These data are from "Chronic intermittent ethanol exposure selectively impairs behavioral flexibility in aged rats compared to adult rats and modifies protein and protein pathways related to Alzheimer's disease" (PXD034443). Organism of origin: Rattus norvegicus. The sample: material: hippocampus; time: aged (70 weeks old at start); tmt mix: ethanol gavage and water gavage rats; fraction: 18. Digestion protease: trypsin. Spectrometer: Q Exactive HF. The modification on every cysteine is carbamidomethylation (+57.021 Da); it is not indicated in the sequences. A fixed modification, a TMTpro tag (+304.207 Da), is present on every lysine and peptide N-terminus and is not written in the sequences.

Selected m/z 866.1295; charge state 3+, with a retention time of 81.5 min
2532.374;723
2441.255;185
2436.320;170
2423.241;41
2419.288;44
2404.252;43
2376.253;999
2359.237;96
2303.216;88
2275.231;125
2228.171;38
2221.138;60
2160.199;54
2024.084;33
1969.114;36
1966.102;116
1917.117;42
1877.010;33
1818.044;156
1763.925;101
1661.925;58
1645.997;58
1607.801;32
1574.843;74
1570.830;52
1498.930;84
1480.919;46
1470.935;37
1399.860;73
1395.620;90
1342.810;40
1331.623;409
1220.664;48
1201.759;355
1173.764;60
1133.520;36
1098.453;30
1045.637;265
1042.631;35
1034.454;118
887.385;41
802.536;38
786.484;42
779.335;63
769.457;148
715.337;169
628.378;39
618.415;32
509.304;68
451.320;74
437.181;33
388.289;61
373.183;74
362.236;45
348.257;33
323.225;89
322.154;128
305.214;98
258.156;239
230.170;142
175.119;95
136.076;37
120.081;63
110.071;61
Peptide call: GFFIKPTVFGN[+0.9840]VQDDM[+15.9949]R, high, 98%
Formula: C106[13C]14H184N24[15N]4O33S
Calculated monoisotopic mass: 2595.3652 Da
Precursor error: +0.6 ppm
Intensity explained: 46%
Bond coverage: 12 of 16
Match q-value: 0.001
Species: Rattus norvegicus
Order not fixed by the main ion series: F3-I4, P6-T7, G10-N11, Q13-D14
Fragment annotation:
y12-CH4SO	1331.62
b5	1201.76
y2-CH4SO	258.16
y6-CH4SO	715.34
b11	1818.04
b4	769.46
y2	322.15
b15	2275.23
y9-CH4SO	1034.45
y13-CH4SO	1763.93
tag ion	305.21
y1	175.12
y12	1395.62
b8	1498.93
y3-CH4SO	373.18
b7	1399.86
b2	509.30
imm F	120.08
y6	779.34
a5	1173.76
b9	1646.00
b14	2160.20
b8-H2O	1480.92
b1	362.24
b16-H2O	2404.25
b12	1917.12
y8-CH4SO	887.39
a3	628.38
a8	1470.94
y10-CH4SO	1133.52
y3	437.18
y15-CH4SO	2024.08
y14-CH4SO	1877.01
y9	1098.45